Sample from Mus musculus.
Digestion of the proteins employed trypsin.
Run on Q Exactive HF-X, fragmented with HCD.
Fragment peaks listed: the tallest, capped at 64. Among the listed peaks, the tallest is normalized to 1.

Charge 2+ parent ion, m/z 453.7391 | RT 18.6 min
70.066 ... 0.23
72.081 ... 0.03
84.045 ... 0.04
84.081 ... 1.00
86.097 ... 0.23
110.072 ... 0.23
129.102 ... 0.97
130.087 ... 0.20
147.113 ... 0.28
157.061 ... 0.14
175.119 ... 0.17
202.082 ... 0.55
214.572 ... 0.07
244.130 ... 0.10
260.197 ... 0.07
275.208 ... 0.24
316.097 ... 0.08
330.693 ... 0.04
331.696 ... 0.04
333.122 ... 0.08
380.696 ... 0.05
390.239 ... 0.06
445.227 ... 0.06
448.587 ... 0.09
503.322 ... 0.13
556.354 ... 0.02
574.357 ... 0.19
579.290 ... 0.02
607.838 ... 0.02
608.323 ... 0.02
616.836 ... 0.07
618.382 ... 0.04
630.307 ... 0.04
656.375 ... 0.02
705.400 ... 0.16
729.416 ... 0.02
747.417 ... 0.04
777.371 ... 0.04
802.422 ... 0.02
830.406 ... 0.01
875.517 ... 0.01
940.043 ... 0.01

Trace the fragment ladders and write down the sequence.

The precursor, m/z 453.7391 with charge state 2+, has neutral mass 905.464 Da.

From a start of water plus a proton (19.018), the y ions read from the C-terminal end:
y1 147.113: +128.095 = K
y2 275.208: +128.095 = K
y3 390.239: +115.031 = D
y4 503.322: +113.083 = L/I
y5 574.357: +71.035 = A
y6 705.400: +131.043 = M
Last y -> MH+ (whole peptide): 201.07 = a gap, perhaps N + S

Series: b; read from: N-terminus; start: a proton (1.007):
b2 202.082: +201.075 = a gap, perhaps N + S
b3 333.122: +131.040 = M

The steps fix <201.075>MALDKK, where a mass stands for residues that they leave open. Read L as L or I.

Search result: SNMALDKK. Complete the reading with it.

201.075: SN, 201.075 by calculation
Calculated mass 905.464 Da; observed 905.464 Da.

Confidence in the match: secure, 99%
Assignments: 84.081 = Imm-K-NH3; 129.102 = y1-H2O; 202.082 = b2; 147.113 = y1; 275.208 = y2; 86.097 = Imm-L/I; 130.087 = y1-NH3; 574.357 = y5; 705.400 = y6; 503.322 = y4; 316.097 = b3-NH3; 333.122 = b3; 445.227 = precursor-NH3^2; 390.239 = y3; 556.354 = y5-H2O; 802.422 = y7-NH3